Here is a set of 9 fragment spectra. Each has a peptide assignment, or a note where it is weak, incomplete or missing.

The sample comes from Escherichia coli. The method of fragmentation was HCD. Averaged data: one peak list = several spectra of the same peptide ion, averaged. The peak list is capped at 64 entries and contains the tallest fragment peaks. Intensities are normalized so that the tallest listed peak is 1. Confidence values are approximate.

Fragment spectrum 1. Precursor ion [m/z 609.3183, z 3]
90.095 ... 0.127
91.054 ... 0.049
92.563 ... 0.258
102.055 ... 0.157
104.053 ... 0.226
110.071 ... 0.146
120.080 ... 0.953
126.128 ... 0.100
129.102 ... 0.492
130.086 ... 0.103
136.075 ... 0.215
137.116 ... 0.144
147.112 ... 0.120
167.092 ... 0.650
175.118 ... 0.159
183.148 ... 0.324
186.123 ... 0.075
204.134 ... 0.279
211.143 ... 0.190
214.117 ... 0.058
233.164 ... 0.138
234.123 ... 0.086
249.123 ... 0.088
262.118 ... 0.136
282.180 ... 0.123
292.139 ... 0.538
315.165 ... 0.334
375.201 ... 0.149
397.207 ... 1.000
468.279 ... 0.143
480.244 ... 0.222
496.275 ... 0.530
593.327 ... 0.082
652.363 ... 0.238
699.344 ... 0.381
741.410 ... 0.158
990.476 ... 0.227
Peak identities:
y1 +K 147.112
y2 +G 204.134
y3 2+ +E 167.092
y4 +F 480.244
y5 +L 593.327
b6 741.410
y1-H2O 129.102
y1-NH3 130.086
y2-H2O 186.123
y3-H2O 315.165
immonium E 102.055
immonium M 104.053
immonium F 120.080
Plausible peptides:
#1 KLLEQEMVN(+0.98)FLFEGK (confidence 90%)

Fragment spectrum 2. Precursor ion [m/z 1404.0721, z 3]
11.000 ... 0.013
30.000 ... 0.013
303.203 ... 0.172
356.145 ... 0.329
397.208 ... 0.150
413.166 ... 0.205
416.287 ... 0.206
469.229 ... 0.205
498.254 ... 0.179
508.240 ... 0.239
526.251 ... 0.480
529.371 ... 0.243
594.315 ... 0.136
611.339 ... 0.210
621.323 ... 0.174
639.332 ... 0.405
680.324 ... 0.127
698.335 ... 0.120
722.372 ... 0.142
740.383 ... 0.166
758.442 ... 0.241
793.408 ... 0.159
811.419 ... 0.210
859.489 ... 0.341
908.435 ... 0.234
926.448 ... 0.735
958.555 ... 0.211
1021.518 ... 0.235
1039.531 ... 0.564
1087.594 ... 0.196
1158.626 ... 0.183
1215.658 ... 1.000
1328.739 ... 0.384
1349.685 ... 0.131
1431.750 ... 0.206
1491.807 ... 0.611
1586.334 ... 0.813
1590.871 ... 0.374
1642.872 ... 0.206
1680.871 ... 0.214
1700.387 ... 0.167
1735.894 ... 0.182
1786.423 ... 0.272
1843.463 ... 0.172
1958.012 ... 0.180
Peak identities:
y3 +VGK 303.203
y4 +L 416.287
y5 +I 529.371
y8 +GGD 758.442
y9 +T 859.489
y10 +V 958.555
y11 +E 1087.594
y12 +A 1158.626
y13 +G 1215.658
y14 +I 1328.739
y15 +Y 1491.807
y16 +V 1590.871
y32 2+ 1586.334
y33 2+ +I 1642.872
y34 2+ +D 1700.387
y36 2+ +TA 1786.423
b4 397.208
b5 +E 526.251
b6 +I 639.332
b7 +T 740.383
b8 +A 811.419
b9 +D 926.448
b10 +I 1039.531
b13 +PNV 1349.685
b5-H2O 508.240
b6-H2O 621.323
b7-H2O 722.372
b8-H2O 793.408
b9-H2O 908.435
b10-H2O 1021.518
a5 498.254
a6 611.339
internal PEE 356.145
internal GPEE 413.166
internal PEEI 469.229
Plausible peptides:
#1 LGPEEITADIPNVGEAALSKLDESGIVYIGAEVTGGDILVGK (confidence 90%)

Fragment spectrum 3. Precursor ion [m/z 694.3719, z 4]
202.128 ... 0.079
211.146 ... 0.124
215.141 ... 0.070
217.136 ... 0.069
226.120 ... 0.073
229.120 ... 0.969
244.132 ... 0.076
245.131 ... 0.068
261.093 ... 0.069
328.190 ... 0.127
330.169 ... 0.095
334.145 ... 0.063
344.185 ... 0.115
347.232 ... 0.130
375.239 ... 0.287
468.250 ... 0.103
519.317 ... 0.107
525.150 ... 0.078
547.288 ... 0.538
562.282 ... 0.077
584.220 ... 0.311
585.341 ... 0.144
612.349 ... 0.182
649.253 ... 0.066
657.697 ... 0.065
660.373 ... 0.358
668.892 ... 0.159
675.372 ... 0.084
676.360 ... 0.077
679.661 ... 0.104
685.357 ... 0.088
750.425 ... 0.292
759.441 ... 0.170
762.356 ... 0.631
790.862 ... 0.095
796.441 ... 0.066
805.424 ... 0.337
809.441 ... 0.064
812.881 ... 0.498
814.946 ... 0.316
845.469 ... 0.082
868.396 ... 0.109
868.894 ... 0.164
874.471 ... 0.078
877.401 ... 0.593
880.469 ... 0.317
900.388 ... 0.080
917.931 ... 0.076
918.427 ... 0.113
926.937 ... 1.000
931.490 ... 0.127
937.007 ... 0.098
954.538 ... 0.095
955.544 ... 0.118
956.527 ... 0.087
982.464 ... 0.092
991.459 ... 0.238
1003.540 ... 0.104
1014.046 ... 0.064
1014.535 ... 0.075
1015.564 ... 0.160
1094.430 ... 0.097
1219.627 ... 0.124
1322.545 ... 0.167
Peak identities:
y3 +SIK 347.232
y9 2+ 519.317
y11 2+ +AD 612.349
y12 2+ +I 668.892
y13 2+ +Y 750.425
y14 2+ +E 814.946
y15 2+ +M 880.469
y16 2+ +L 937.007
y18 2+ +GP 1014.046
y18 3+ 676.360
b5 585.341
b7 +YG 805.424
b9 +PL 1015.564
y4-NH3 2+ 215.141
y7-H2O 2+ 375.239
y12-NH3 2+ 660.373
y18 2+ iso1 1014.535
Plausible peptides:
#1 KQQTVYGPLMEYIADNRIHAVSIK (confidence 90%)

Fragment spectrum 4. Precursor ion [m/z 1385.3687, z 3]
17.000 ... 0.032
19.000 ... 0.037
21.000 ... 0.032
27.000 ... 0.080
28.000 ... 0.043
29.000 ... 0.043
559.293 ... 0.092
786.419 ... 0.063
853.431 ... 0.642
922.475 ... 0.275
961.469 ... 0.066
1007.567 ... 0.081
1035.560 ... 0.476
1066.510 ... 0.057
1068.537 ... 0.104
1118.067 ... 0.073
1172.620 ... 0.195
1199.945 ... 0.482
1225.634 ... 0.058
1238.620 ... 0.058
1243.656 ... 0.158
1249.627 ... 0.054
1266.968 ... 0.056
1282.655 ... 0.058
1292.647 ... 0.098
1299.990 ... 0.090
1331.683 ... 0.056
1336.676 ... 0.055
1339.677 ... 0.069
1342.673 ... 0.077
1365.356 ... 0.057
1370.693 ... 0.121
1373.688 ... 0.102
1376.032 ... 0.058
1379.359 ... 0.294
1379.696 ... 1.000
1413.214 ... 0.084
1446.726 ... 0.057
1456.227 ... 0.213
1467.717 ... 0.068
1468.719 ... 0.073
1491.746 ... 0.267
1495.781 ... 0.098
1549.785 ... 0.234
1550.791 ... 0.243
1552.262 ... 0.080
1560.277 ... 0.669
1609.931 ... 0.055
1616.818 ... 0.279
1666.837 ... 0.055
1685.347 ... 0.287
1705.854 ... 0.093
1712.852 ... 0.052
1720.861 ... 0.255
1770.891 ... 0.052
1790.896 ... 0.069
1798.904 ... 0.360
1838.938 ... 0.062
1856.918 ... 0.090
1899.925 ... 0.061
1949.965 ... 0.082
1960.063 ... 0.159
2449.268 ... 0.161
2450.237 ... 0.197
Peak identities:
y11 1066.510
y19 2+ 961.469
y21 2+ +TI 1068.537
y22 2+ +V 1118.067
y28 2+ 1456.227
y29 2+ +A 1491.746
y30 2+ +H 1560.277
y31 2+ +I 1616.818
y32 2+ +H 1685.347
y33 2+ +A 1720.861
y35 2+ +GV 1798.904
y37 3+ +SD 1266.968
y38 3+ +V 1299.990
y39 3+ +Q 1342.673
b9 922.475
b10 +I 1035.560
b11 +H 1172.620
b12 +A 1243.656
b16 1705.854
b16 2+ 853.431
b23 2449.268
a10 1007.567
precursor-H2O 3+ 1379.359
precursor-NH3 3+ 1379.696
b23 iso1 2450.237
Plausible peptides:
#1 KQVSDGVAHIHASFNNTIVTITDRQGNALGWATAGGSGFR (confidence 90%)

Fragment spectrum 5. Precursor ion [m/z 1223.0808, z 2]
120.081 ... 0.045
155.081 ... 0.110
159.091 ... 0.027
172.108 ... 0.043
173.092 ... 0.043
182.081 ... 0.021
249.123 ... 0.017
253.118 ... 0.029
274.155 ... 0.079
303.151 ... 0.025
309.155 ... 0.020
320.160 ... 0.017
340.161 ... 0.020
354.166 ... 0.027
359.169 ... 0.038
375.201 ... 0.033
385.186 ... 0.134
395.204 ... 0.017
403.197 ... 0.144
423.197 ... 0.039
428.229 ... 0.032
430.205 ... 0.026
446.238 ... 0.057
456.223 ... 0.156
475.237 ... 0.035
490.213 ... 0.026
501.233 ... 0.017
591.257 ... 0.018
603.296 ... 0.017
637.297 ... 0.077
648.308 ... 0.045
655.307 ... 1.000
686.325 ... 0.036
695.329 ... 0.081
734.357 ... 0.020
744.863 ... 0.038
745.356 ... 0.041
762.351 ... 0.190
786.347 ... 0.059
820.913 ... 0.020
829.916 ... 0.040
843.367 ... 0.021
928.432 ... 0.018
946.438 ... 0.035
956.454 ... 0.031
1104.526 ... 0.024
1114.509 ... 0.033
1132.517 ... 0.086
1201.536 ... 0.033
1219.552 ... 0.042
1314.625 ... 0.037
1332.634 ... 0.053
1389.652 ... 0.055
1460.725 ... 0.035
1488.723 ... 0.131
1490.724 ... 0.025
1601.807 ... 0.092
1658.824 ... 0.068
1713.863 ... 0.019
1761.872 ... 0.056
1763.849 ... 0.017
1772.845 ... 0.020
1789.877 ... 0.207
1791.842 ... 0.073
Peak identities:
y1 +Y 182.081
y2 +A 253.118
y3 +T 354.166
y4 +F 501.233
y6 +PG 655.307
y7 +M 786.347
y8 +G 843.367
y9 +L 956.454
b4 423.197
b6 +PQ 648.308
b14 2+ 745.356
y6-H2O 637.297
b17-H2O 1772.845
a4 395.204
internal FTA 320.160
internal PGFT 403.197
immonium F 120.081
immonium W 159.091
Plausible peptides:
#1 LGDHPQN(+0.98)PSWSLGVLGMPGFTAY (confidence 90%)

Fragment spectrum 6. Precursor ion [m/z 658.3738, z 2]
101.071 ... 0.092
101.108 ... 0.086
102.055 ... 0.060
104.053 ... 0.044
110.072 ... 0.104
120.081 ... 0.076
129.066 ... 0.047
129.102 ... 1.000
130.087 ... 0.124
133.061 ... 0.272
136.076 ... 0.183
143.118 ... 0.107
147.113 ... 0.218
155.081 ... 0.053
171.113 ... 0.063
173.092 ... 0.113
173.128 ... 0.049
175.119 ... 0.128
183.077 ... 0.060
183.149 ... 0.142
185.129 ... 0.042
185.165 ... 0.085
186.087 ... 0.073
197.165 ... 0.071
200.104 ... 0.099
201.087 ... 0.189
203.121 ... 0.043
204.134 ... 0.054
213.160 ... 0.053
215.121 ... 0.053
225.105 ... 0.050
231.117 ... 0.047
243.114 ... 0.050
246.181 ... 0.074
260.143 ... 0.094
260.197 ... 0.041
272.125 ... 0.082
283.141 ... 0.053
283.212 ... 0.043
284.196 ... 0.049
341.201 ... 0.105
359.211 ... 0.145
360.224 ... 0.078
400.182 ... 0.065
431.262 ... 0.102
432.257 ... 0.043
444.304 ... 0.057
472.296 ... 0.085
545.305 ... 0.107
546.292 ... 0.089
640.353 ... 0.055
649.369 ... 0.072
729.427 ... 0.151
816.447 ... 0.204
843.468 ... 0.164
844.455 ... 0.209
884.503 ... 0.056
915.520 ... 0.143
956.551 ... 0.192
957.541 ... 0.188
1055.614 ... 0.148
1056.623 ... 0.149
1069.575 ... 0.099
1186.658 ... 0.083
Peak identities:
y1 +K 147.113
y2 +V 246.181
y3 +N 360.224
y4 +A 431.262
y5 +N 545.305
y7 +AL 729.427
y8 +N(+0.98) 844.455
y9 +I 957.541
b2 +KM 260.143
b3 +V 359.211
b4 +I 472.296
y1-H2O 129.102
y1-NH3 130.087
b2-NH3 243.114
b3-H2O 341.201
b6-H2O 640.353
a1 101.108
a4 444.304
precursor-H2O 2+ 649.369
immonium M 104.053
y4 iso1 432.257
Plausible peptides:
#1 KMVIN(+0.98)ALNANVK (confidence 80%)
#2 KMVINALN(+0.98)ANVK (confidence 15%)
The fragments leave the site open.

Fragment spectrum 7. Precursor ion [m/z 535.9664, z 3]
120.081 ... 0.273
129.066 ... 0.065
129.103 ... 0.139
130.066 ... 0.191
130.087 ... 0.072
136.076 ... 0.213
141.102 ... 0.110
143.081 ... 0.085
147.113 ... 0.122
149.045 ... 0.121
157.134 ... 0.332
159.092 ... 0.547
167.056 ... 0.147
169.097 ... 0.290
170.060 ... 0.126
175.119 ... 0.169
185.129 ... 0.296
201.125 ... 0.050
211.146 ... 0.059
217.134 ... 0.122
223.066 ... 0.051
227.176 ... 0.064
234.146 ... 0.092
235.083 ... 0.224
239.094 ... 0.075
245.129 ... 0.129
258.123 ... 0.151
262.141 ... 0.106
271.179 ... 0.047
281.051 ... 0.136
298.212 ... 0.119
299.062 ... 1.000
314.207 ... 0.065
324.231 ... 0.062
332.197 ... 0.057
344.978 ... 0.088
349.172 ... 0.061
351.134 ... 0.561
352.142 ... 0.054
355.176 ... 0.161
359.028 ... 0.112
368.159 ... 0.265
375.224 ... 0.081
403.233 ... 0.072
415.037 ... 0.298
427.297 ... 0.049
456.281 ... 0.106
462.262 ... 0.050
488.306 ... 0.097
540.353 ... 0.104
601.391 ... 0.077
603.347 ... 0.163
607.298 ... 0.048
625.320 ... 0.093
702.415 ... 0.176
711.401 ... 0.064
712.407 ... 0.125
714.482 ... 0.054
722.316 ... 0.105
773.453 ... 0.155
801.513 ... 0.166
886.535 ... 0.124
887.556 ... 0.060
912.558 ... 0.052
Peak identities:
y1 +K 147.113
y2 +S 234.146
y3 +D 349.172
y4 +L 462.262
y5 +Y 625.320
b5 540.353
y1-H2O 129.103
y1-NH3 130.087
immonium Y 136.076
Plausible peptides:
#1 KLINAVQDVYLDSK (confidence 90%)

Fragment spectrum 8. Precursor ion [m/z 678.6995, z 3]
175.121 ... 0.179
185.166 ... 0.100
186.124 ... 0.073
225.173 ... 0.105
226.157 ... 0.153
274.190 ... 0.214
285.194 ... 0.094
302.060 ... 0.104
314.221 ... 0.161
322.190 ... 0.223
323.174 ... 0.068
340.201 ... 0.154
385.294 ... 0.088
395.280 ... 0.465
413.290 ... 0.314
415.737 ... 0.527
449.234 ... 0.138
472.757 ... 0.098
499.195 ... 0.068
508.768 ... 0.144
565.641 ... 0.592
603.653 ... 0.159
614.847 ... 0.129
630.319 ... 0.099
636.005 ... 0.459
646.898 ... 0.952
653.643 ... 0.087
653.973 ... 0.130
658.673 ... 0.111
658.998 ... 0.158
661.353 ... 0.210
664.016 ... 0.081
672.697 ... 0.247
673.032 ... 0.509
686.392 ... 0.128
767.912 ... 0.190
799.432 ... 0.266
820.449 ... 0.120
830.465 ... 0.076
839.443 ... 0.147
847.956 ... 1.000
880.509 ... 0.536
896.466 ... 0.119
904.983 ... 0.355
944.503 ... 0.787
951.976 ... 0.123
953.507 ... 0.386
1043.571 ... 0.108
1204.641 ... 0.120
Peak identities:
y1 +R 175.121
y7 830.465
y7 2+ 415.737
y9 2+ +AD 508.768
y11 2+ +NE 630.319
y14 2+ +PIK 799.432
y15 2+ +P 847.956
y15 3+ 565.641
y16 2+ +N 904.983
y16 3+ 603.653
y17 2+ +P 953.507
y17 3+ 636.005
b2 +KP 226.157
b3 +N 340.201
b11 1204.641
y15-NH3 2+ 839.443
y16-NH3 2+ 896.466
y17-H2O 2+ 944.503
b3-H2O 322.190
b3-NH3 323.174
precursor-H2O 3+ 672.697
precursor-NH3 3+ 673.032
Plausible peptides:
#1 KPNPPIKNEADNGLRNTR (confidence 90%)

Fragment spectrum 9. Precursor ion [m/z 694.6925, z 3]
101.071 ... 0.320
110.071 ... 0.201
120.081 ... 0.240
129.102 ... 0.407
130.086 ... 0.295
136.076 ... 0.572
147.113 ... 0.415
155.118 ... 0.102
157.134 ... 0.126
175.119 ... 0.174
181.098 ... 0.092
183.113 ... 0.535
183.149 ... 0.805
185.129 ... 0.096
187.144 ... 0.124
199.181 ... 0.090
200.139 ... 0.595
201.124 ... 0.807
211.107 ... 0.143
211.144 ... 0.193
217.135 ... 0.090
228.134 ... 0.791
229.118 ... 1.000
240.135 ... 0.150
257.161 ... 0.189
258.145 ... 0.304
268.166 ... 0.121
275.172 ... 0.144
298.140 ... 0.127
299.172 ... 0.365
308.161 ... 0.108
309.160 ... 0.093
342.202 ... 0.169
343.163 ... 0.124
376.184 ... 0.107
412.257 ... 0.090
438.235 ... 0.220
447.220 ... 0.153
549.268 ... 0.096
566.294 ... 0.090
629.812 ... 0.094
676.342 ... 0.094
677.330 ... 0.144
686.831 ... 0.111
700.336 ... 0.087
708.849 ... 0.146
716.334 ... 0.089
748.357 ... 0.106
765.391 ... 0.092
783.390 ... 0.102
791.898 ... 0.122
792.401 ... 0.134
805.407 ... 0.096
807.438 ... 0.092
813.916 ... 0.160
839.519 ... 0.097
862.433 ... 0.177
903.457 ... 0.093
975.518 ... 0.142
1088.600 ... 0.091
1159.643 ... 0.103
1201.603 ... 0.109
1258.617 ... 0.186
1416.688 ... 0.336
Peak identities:
y5 716.334
y9 1201.603
y10 +G 1258.617
y10 2+ 629.812
y12 +GT 1416.688
y12 2+ 708.849
y13 2+ +I 765.391
y14 2+ +P 813.916
b2 +LD 229.118
b3 +L 342.202
y12-NH3 2+ 700.336
y14-NH3 2+ 805.407
b2-H2O 211.107
b4-H2O 438.235
a2 201.124
internal PIG 268.166
internal DLN 343.163
immonium Q 101.071
immonium F 120.081
immonium Y 136.076
Plausible peptides:
#1 LDLNPIGTGPFQLQQYQK plus a sodium ion in place of a proton (+21.982 Da), site not determined (confidence 90%)